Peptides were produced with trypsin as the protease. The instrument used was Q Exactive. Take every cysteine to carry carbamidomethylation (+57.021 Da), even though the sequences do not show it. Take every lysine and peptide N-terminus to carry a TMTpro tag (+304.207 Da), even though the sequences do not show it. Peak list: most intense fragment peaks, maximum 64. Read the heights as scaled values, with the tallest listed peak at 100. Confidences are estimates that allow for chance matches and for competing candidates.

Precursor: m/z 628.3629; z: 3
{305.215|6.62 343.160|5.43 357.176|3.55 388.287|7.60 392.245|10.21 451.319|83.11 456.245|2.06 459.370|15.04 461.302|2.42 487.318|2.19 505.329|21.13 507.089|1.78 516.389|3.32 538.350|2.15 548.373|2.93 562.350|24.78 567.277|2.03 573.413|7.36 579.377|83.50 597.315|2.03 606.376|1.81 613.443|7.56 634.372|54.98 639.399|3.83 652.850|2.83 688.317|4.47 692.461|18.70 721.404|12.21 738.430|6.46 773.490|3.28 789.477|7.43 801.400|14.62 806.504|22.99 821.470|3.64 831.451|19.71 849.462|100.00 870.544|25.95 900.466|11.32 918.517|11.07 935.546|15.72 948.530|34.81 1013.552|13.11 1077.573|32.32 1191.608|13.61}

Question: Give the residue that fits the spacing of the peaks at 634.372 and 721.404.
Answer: A residue mass of 87.032, that of serine (S), matches the observed gap of 87.032.

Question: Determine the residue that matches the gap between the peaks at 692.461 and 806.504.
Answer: The residue mass of asparagine (N) is 114.043, which matches the gap of 114.043.

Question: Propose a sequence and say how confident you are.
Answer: SLESQVENLQK
Assignment confidence: confident, 99%
Competing matches: none close

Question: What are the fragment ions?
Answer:
305.22 → whole tag
343.16 → int(VEN)
357.18 → int(QVE)
392.25 → b1
451.32 → y1
456.25 → int(VENL)
487.32 → b2-H2O
505.33 → b2
562.35 → y2-NH3
579.38 → y2
606.38 → a3
634.37 → b3
692.46 → y3
721.40 → b4
789.48 → y4-NH3
806.50 → y4
821.47 → a5
831.45 → b5-H2O
849.46 → b5
918.52 → y5-NH3
935.55 → y5
948.53 → b6
1077.57 → b7
1191.61 → b8

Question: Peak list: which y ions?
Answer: y1, y2, y3, y4 and y5.

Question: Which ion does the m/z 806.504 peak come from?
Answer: mz=806.504; ion=y4; description=the last 4 residues (NLQK), charge 1+

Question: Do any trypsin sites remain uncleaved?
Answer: No site was missed.